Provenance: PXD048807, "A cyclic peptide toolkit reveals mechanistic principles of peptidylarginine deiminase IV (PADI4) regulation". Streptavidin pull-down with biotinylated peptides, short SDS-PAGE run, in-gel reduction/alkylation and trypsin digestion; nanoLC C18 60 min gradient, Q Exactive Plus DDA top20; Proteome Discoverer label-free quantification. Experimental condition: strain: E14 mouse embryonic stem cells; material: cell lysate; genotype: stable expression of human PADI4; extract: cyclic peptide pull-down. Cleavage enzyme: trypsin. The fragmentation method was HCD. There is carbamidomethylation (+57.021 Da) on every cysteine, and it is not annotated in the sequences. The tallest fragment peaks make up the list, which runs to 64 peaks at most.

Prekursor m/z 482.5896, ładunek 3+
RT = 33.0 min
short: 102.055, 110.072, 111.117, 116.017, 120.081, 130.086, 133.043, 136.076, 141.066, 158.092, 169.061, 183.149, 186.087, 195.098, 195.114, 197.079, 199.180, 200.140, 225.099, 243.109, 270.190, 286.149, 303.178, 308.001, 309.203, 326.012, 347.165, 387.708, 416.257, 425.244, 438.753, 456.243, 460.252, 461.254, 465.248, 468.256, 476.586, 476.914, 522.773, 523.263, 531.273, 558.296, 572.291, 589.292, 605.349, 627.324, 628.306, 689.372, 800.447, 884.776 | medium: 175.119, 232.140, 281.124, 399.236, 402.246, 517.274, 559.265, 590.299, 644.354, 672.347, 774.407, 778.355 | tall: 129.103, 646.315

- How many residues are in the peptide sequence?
  It contains 11 residues.

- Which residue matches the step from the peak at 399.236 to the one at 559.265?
  The interval measures 160.029 and matches cysteine (C) with carbamidomethylation, residue mass 160.031.

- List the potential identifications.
  RLECLKEDVQR (0.99)

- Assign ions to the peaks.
  * 102.055 = immonium E
* 133.043 = immonium C(cam)
* 158.092 = y1-NH3
* 175.119 = y1
* 270.190 = b2
* 286.149 = y2-NH3
* 303.178 = y2
* 387.708 = y6++
* 399.236 = b3
* 402.246 = y3
* 456.243 = b7-H2O++
* 465.248 = b7++
* 476.586 = prec-H2O+++
* 476.914 = prec-NH3+++
* 517.274 = y4
* 531.273 = a4
* 559.265 = b4
* 572.291 = b9++
* 627.324 = b10-H2O++
* 628.306 = y5-H2O
* 644.354 = a5
* 646.315 = y5
* 672.347 = b5
* 774.407 = y6
* 800.447 = b6

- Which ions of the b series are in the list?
  b2, b3, b4, b5, b6, b7 and b9.

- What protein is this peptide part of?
  Cell division cycle 5-like protein (Cdc5l, Q6A068), residues 766 to 776.